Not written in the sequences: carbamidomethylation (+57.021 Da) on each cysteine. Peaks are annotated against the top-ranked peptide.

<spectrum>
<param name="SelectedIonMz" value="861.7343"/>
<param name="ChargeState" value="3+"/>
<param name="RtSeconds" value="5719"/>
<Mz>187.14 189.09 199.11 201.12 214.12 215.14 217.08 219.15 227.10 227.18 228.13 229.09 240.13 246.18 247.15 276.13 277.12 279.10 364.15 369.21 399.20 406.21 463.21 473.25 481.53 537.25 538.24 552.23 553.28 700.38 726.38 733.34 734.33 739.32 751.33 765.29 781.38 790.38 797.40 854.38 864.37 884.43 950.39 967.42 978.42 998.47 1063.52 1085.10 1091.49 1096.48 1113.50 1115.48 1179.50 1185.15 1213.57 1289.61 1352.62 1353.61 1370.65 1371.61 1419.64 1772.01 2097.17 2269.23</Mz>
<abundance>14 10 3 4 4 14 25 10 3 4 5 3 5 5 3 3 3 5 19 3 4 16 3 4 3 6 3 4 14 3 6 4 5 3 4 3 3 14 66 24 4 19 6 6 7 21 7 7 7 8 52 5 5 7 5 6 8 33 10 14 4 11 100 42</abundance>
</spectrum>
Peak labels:
m/z 189.09: a(2)
m/z 201.12: int TV
m/z 214.12: int VN
m/z 217.08: b(2)
m/z 219.15: int FV-CO
m/z 229.09: int NN
m/z 246.18: y(2)
m/z 247.15: int FV
m/z 277.12: int EF
m/z 364.15: b(3)
m/z 399.20: y(6)++
m/z 406.21: y(3)
m/z 463.21: b(4)
m/z 553.28: y(4)
m/z 797.40: y(6)
m/z 884.43: y(7)
m/z 950.39: b(8)-NH3
m/z 967.42: b(8)
m/z 998.47: y(8)
m/z 1096.48: b(9)-H2O
m/z 1113.50: y(9)
m/z 1213.57: b(10)
m/z 1352.62: y(12)-H2O
m/z 1353.61: b(12)-H2O
m/z 1370.65: y(12)
m/z 1371.61: b(12)
Proposed peptide: SEFVNNFEFVGTVDNSPFFCVK
Est. probability: 99%
Molecular formula: C119H167N27O36S; Calculated monoisotopic mass: 2582.1788 Da; Intensity explained: 51%; Bonds covered: 13 of 21; Source protein: Aminotransferase class V domain-containing protein (SMACR_07302, A0A8S8ZNT8); Position in protein: 294-315; Order taken from the database: S1-E2, N5-E8, F9-V10, G11-T12, P17-F18, V21-K22

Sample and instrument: Sample organism: Sordaria macrospora. Recorded for this sample: strain: R19027 (wild type); genotype: wild type; genome: PRJNA391581; material: mycelium; time: 7 days; medium: BMM liquid medium; method: trypsin digestion, pH 8. The digestion used trypsin.